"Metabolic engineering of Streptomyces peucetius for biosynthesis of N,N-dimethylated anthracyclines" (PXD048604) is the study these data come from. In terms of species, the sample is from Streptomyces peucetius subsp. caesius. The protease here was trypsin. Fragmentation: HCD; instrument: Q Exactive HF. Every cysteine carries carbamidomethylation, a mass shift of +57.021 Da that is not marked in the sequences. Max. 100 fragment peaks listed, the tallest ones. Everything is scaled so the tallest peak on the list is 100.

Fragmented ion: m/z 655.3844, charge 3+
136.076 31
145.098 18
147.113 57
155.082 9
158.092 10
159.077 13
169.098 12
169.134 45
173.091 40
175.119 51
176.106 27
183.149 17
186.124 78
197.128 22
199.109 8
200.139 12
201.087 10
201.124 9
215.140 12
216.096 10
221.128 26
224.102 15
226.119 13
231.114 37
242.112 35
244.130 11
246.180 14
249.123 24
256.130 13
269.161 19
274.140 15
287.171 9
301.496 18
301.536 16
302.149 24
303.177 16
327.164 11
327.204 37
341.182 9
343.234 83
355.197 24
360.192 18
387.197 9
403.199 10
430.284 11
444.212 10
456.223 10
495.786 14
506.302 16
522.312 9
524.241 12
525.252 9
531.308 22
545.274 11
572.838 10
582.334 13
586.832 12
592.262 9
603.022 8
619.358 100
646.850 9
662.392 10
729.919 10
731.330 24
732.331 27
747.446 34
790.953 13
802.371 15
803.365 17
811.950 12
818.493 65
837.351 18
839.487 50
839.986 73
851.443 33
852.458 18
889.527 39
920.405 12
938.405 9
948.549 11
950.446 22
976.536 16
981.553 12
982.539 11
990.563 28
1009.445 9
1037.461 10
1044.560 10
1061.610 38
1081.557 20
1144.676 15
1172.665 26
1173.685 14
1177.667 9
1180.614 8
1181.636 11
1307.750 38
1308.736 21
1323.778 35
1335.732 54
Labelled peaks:
m/z 343.23: y3
m/z 839.99: y16^2+ iso1
m/z 147.11: y1
m/z 839.49: y16^2+
m/z 1323.78: y12
m/z 747.45: y14^2+
m/z 136.08: immonium Y
m/z 269.16: b3-H2O
m/z 506.30: y4
m/z 246.18: y2
m/z 159.08: b2
m/z 582.33: b12^2+
m/z 256.13: b6-NH3^2+
m/z 662.39: y12^2+
m/z 729.92: b15^2+
m/z 287.17: b3
Interpretation: TGKPSGLPATRPVPVYPVK
Probability: 99%
Mods: none; Cleavages seen: 9 of 18; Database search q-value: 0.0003; From protein: Non-heme iron oxygenase ferredoxin subunit (OGH68_08315, A0ABY6I418); Location: 73-91; Species: Streptomyces peucetius; Precursor neutral mass: 1963.131 Da; Order not shown by the fragments: T1-G2, P4-S5, G6-L7, P8-P12, V13-V15
Probably co-isolated: FTATAAKPSFIR, charge 2, m/z 655.37; its peaks: y1 175.12, b2 249.12, y5 619.36, y7 818.49, y8 889.53, y10 1061.61